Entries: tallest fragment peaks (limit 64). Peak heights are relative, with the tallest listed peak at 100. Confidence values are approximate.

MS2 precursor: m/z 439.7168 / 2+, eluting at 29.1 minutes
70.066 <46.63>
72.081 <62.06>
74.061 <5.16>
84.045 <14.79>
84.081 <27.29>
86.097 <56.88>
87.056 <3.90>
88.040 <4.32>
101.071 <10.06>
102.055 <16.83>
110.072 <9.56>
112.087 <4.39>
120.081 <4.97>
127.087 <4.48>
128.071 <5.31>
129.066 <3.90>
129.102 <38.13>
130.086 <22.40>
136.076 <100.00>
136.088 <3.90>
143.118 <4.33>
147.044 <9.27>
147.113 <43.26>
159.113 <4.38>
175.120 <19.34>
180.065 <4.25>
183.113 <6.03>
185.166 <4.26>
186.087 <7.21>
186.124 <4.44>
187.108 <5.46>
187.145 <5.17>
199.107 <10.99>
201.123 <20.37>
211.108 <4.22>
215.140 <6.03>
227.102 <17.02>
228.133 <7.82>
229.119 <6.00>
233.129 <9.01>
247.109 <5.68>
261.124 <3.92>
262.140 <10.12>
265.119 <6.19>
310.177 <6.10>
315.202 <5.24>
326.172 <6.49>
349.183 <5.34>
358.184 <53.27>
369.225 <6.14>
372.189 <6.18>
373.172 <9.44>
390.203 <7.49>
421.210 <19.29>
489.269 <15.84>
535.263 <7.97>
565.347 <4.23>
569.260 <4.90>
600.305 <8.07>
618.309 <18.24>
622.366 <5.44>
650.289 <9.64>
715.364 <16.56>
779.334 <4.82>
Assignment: YPEVQDK (99%)
Molecular formula: C39H59N9O14
Calculated monoisotopic mass: 877.4181 Da
Mass error: +1.0 ppm
Explained intensity: 70%
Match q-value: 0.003
Observed mass: 877.419 Da
Residues whose order the peaks leave open: none
Peak identities: P immonium at 70.07 | V immonium at 72.08 | E-H2O immonium at 84.05 | K-NH3 immonium at 84.08 | D immonium at 88.04 | Q immonium at 101.07 | E immonium at 102.06 | y1-H2O at 129.10 | y1-NH3 at 130.09 | Y immonium at 136.08 | y1 at 147.11 | internal PE-CO at 199.11 | internal EV-CO at 201.12 | internal EV-H2O at 211.11 | internal PE at 227.10 | internal VQ at 228.13 | internal EV at 229.12 | a2 at 233.13 | b2 at 261.12 | y2 at 262.14 | internal PEV at 326.17 | y6-H2O 2+ at 349.18 | y6 2+ at 358.18 | y3-H2O at 372.19 | y3-NH3 at 373.17 | y3 at 390.20 | y4 at 489.27 | internal PEVQD at 569.26 | y5-H2O at 600.31 | y5 at 618.31 | y6 at 715.36

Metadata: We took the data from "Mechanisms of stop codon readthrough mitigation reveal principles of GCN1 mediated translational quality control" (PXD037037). Organisms in this study: Caenorhabditis elegans and Homo sapiens. enzyme=trypsin. The peptide ions were fragmented by HCD; the mass spectrometer was Q Exactive HF.